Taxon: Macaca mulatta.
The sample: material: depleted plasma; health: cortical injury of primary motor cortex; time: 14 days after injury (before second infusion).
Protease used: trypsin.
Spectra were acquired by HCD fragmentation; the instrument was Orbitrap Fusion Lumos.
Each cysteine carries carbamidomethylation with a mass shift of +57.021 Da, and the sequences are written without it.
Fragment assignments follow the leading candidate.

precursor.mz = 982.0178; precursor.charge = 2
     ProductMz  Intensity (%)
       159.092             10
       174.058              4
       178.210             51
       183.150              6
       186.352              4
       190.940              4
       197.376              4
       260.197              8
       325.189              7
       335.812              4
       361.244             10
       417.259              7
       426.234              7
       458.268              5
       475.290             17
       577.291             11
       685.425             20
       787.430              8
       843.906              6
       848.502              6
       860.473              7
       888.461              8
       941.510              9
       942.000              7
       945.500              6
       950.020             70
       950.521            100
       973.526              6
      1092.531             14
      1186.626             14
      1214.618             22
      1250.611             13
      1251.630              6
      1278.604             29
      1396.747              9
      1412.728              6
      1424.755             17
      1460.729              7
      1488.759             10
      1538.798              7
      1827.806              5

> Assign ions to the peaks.
260.197 (y2), 361.244 (y3), 475.290 (y4), 685.425 (y6), 417.259 (b3), 577.291 (b4), 787.430 (b6), 945.500 (b8), 1092.531 (b9), 1278.604 (b10), 1488.759 (b12), 458.268 (y4-17), 1214.618 (b10-64), 1424.755 (b12-64), 1538.798 (b13-64), 843.906 (b14-17(2+)), 1250.611 (a10), 950.020 (precursor-64(2+)), 325.189 (int. PIN), 426.234 (int. PINT), 159.092 (imm(W)), 950.521 (precursor-64(2+) 13C)

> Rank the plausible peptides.
RFICPLTGM(ox)WPINTLK
Posterior probability: 0.99

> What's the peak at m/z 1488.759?
The peak at m/z 1488.759 belongs to b12, i.e. the first 12 residues (RFICPLTGMWPI), charge 1+.

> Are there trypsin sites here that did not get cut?
Count: 1. Location: after R1.